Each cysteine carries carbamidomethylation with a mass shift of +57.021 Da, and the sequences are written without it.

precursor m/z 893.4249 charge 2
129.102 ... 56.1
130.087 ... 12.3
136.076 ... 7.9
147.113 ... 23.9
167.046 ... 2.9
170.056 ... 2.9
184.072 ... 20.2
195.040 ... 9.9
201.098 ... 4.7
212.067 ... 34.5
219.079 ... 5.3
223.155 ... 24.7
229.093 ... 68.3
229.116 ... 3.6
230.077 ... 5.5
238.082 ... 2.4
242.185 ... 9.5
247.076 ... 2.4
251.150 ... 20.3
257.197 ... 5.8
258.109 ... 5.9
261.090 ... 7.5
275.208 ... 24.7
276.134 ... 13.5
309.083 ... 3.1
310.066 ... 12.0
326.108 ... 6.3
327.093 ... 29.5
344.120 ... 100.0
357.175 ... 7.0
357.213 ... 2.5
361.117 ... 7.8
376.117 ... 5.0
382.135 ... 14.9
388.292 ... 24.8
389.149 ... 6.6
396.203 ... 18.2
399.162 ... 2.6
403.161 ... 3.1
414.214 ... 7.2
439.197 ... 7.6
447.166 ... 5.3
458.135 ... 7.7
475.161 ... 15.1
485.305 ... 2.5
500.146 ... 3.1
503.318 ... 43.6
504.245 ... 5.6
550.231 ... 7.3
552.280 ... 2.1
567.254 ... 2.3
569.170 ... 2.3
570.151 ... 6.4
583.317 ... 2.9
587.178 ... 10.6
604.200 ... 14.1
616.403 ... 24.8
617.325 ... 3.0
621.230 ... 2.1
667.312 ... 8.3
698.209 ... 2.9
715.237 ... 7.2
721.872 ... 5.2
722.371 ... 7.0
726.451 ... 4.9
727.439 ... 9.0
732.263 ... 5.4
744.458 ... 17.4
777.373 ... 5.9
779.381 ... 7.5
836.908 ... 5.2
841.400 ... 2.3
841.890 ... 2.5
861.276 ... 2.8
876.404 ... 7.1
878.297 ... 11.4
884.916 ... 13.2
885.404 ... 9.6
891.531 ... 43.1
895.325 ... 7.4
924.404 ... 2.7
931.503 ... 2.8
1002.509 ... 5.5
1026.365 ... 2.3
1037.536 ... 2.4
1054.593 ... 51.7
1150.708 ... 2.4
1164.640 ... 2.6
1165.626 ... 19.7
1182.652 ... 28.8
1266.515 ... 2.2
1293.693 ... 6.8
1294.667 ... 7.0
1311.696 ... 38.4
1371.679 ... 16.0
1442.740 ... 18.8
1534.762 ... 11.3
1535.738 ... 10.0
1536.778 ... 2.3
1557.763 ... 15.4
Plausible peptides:
1. NNDMEQYFQIDLKK | 99%
Molecular formula: C78H120N20O26S
Monoisotopic mass: 1784.8403 Da
Mass error: -2.8 ppm
Backbone bonds with an ion: 12 of 13
Order not fixed by the main ion series: none
Peak identities:
y1-H2O 129.102
y1-NH3 130.087
imm(Y) 136.076
y1 147.113
a2 201.098
b2-NH3 212.067
int DM-CO 219.079
b2 229.093
int ND 230.077
int LK 242.185
int DM 247.076
y2-H2O 257.197
int EQ 258.109
int ME 261.090
y2 275.208
int FQ 276.134
b3-H2O 326.108
b3-NH3 327.093
b3 344.120
int QID 357.175
int DLK 357.213
int NDM 361.117
int DME 376.117
y3 388.292
int MEQ 389.149
int QYF 439.197
a4 447.166
b4-NH3 458.135
b4 475.161
y4-H2O 485.305
y4 503.318
int FQID 504.245
int YFQI 552.280
int QYFQ 567.254
y9-NH3^2 583.317
b5-NH3 587.178
b5 604.200
y5 616.403
b6-NH3 715.237
y11^2 721.872
y11^2 iso1 722.371
y6-H2O 726.451
y6-NH3 727.439
b6 732.263
y6 744.458
y12^2 779.381
b7-NH3 878.297
p-NH3^2 884.916
y7 891.531
b7 895.325
y8 1054.593
y9-H2O 1164.640
y9-NH3 1165.626
y9 1182.652
b10-NH3 1266.515
y10-H2O 1293.693
y10-NH3 1294.667
y10 1311.696
y11 1442.740
y12 1557.763

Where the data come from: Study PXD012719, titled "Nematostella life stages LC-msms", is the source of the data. This sample is of Nematostella vectensis origin. The sample was digested using trypsin. The measurements used Q Exactive as the mass spectrometer and HCD for fragmentation.